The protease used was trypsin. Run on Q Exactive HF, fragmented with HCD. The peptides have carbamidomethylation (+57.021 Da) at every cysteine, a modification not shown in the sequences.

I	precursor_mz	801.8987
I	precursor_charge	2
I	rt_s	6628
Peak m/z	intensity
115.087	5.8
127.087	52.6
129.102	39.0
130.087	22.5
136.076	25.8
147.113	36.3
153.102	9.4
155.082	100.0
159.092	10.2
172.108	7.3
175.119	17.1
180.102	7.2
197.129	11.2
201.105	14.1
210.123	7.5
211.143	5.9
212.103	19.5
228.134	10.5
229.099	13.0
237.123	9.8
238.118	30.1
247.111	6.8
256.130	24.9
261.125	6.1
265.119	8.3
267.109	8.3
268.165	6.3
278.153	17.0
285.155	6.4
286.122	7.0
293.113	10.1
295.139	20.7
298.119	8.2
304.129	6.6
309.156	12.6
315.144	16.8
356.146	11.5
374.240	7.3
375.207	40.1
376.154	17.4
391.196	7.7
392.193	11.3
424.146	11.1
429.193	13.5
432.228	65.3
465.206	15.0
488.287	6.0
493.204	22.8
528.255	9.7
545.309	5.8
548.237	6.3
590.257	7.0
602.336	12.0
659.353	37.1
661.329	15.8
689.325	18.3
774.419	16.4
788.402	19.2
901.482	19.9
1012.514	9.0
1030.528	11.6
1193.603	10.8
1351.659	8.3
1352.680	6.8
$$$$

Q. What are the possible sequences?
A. PGPGTYELEGGLGPMK
Probability correct: 99%

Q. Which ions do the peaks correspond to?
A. 147.113 = y1, 278.153 = y2, 375.207 = y3, 432.228 = y4, 545.309 = y5, 602.336 = y6, 659.353 = y7, 788.402 = y8, 901.482 = y9, 1030.528 = y10, 1351.659 = y13, 155.082 = b2, 309.156 = b4, 129.102 = y1-H2O, 130.087 = y1-NH3, 261.125 = y2-NH3, 1012.514 = y10-H2O, 392.193 = b5-H2O, 127.087 = a2, 201.105 = PM-CO internal, 212.103 = GPG internal, 228.134 = GGL internal, 229.099 = PM internal, 237.123 = TY-CO internal, 238.118 = PGT-H2O internal, 256.130 = PGT internal, 265.119 = TY internal, 268.165 = LGP internal, 285.155 = GGLG internal, 286.122 = GPM internal, 293.113 = YE internal, 548.237 = PGTYE internal, 136.076 = imm. Y